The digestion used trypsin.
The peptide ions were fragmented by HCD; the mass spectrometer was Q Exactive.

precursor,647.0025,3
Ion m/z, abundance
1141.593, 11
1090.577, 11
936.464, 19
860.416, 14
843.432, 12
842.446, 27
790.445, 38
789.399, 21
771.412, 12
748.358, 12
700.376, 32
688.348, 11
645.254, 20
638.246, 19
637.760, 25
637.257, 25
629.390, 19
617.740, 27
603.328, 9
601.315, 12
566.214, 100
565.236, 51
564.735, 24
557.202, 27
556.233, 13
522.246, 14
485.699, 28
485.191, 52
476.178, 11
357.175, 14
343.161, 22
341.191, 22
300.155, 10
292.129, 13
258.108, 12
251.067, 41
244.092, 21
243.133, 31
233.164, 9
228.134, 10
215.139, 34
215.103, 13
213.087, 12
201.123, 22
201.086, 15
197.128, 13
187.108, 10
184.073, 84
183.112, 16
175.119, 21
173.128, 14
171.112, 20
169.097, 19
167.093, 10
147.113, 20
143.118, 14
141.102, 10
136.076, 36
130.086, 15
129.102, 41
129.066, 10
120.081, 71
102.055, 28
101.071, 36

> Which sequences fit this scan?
{"VDQVEGAVAEVAAPYVH[+57.0215]K": "very likely"}

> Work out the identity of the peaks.
ion	m/z
Q immonium	101.071
E immonium	102.055
y1-H2O	129.102
y1-NH3	130.086
Y immonium	136.076
y1	147.113
a2	187.108
b2	215.103
y2	341.191
b3	343.161
y4	603.328
y5	700.376
y6	771.412
y7	842.446
y10	1141.593

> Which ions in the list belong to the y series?
y1, y2, y4, y5, y6, y7 and y10.

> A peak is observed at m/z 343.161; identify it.
Peak at m/z 343.161, assigned b3: the first 3 residues (VDQ), charge 1+.